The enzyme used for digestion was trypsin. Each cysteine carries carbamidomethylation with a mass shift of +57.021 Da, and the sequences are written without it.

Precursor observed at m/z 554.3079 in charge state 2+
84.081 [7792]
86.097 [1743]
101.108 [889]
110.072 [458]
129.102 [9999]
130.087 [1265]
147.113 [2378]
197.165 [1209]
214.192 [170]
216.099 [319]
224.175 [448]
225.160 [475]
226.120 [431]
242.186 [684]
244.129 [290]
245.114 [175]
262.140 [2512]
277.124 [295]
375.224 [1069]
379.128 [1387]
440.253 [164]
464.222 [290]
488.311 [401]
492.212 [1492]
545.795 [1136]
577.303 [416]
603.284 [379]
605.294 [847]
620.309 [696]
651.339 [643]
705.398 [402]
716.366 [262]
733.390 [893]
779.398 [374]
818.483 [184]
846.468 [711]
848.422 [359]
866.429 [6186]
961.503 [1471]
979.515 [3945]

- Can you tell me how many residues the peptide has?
  It has 9 residues.

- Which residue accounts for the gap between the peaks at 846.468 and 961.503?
  Difference 115.035, in line with aspartate (D) (residue mass 115.027).

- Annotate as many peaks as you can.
  y1-H2O+: 129.102
imm(K-NH3): 84.081
y7+: 866.429
y8+: 979.515
y2+: 262.140
y1+: 147.113
imm(L/I): 86.097
int. LSQM(+31.99): 492.212
b8+: 961.503
int. SQM(+31.99): 379.128
y1-NH3+: 130.087
p-NH3++: 545.795
y3+: 375.224
b6+: 733.390
a1+: 101.108
b7+: 846.468
b5+: 620.309
b2+: 242.186
y5+: 651.339
b2-NH3+: 225.160
b2-H2O+: 224.175
a6+: 705.398
y4+: 488.311
b5-NH3+: 603.284
y6+: 779.398
y7-H2O+: 848.422
int. SQ: 216.099
int. M(+31.99)I: 277.124
y2-H2O+: 244.129
b6-NH3+: 716.366
a7+: 818.483
y2-NH3+: 245.114
a2+: 214.192
b4-NH3+: 440.253

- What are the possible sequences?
  1. KLSQM(+31.99)ILDK	0.90

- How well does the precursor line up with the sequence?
  The error is +0.6 ppm relative to the theoretical m/z of 554.3075.

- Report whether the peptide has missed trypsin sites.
  No cut occurred after K1, so the count is 1.

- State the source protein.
  PCI domain-containing protein (SMACR_02340, A0A8S8ZYV4), residues 365 to 373.